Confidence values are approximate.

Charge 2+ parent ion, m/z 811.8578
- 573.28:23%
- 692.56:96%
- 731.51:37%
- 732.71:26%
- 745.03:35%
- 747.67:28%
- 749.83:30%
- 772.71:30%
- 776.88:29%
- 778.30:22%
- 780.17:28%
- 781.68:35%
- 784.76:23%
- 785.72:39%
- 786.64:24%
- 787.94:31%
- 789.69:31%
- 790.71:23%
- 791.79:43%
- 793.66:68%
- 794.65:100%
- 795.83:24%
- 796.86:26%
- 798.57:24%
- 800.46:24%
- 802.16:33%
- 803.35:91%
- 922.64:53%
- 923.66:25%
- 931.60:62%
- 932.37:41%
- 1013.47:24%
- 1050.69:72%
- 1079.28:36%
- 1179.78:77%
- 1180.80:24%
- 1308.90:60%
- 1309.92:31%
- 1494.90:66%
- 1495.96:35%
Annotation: {"692.56": "y5", "922.64": "y7", "1050.69": "y8", "1179.78": "y9", "1308.90": "y10", "1494.90": "y11", "931.60": "b7", "798.57": "b6-H2O", "803.35": "parent-H2O++", "923.66": "y7 iso1", "1180.80": "y9 iso1", "1309.92": "y10 iso1", "1495.96": "y11 iso1"}
Hits:
  KWEEQDDYEQPR (99%)
Chemical formula: C70H99N19O26; Calculated monoisotopic mass: 1621.7009 Da; Mass error: +0.1 ppm; Share of listed intensity explained: 44%; Cleavages seen: 6 of 11; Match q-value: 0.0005; Order taken from the database: Y8-R12

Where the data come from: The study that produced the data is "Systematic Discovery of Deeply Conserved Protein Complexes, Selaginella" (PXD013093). The sample was taken from Selaginella moellendorffii. Experimental condition: run type: fraction series; material: green tissue; extract: native protein extract, size exclusion chromatography; fraction: SEC fraction 23. The peptides result from digestion with trypsin. The mass spectrometer used for acquisition was Orbitrap Fusion Lumos. Fragment m/z values are accurate only to about 0.5.